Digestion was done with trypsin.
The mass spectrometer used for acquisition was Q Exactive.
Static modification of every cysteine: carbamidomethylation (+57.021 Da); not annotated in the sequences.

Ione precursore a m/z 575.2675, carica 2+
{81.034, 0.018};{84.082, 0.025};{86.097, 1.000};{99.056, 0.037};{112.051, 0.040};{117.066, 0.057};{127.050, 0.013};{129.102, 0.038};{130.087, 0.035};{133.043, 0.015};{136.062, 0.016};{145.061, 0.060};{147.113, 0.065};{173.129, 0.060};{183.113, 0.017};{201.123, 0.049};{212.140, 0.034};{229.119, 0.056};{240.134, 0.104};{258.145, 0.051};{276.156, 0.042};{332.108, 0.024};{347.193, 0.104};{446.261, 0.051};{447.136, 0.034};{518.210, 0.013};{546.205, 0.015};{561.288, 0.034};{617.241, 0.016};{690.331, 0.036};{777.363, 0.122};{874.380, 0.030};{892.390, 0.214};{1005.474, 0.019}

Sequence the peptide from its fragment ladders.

The 2+ precursor ion, m/z 575.2675, has neutral mass 1148.520 Da.

y ladder, starting at 19.018 for water plus a proton, read from the C-terminus:
y1 147.113: +128.095 = K
y2 276.156: +129.043 = E
y3 347.193: +71.037 = A
y4 446.261: +99.068 = V
y5 561.288: +115.027 = D
y6 690.331: +129.043 = E
y7 777.363: +87.032 = S
y8 892.390: +115.027 = D
y9 1005.474: +113.084 = L/I
Step from the final y ion to the whole peptide (MH+): 144.05 = maybe G + S; order not shown

b fragments, read from the N-terminus, starting with one proton (1.007):
b2 145.061: +144.054 = maybe G + S; order not shown
b3 258.145: +113.084 = L/I
b(n) 874.380: +616.235 = a gap of unknown composition
Last b ion to whole peptide (MH+, less water): 257.14 = maybe E + K, or R + T; order not shown

What the steps support is {144.054}LDSEDVAEK; they leave the rest open. L = Leu or Ile.

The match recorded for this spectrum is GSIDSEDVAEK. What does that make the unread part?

144.054 Da is GS, whose residues add up to 144.053.
Peptide mass: 1148.520 Da (calculated).

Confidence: 99%
Peak labels:
86.097 immonium L/I
892.390 y8
777.363 y7
240.134 b3-H2O
347.193 y3
147.113 y1
173.129 int. SI-CO
145.061 b2
117.066 a2
229.119 int. ID
258.145 b3
446.261 y4
201.123 int. SI
276.156 y2
129.102 y1-H2O
690.331 y6
130.087 y1-NH3
447.136 int. DSED
561.288 y5
874.380 b9
84.082 immonium K-NH3
332.108 int. DSE
1005.474 y9
183.113 int. SI-H2O
127.050 b2-H2O